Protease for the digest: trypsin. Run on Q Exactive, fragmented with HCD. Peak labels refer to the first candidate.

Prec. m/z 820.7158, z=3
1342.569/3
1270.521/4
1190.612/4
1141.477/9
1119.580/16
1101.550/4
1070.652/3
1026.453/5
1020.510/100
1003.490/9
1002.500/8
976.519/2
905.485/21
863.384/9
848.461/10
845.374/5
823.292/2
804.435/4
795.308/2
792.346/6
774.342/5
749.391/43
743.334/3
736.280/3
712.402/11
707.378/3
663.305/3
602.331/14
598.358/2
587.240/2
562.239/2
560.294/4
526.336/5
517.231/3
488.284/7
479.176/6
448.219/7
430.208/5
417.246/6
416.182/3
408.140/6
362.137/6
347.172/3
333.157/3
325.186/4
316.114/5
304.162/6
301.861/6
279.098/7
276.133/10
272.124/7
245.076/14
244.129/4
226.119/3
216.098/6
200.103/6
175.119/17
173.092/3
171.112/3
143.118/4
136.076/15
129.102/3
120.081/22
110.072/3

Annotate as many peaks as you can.
175.119: y1
304.162: y2
417.246: y3
488.284: y4
602.331: y5
749.391: y6
848.461: y7
905.485: y8
1020.510: y9
1119.580: y10
560.294: y10^2
1190.612: y11
276.133: b3
347.172: b4
448.219: b5
663.305: b7
792.346: b8
863.384: b9
1026.453: b10
1141.477: b11
1270.521: b12
1002.500: y9-H2O
1003.490: y9-NH3
430.208: b5-H2O
774.342: b8-H2O
845.374: b9-H2O
143.118: int. AV-CO
171.112: int. AV
173.092: int. AT
216.098: int. SQ
245.076: int. DE
272.124: int. VN(deam)G
279.098: int. YD
316.114: int. DEA
333.157: int. FNA
408.140: int. YDE
479.176: int. EAYD
120.081: immonium F
136.076: immonium Y

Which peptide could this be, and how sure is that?
  AGFATSQEAYDEAVN(deam)GVFNALER (confident, 99%)

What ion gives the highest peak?
What appears at m/z 1020.510 is y9, namely the last 9 residues (NGVFNALER), charge 1+.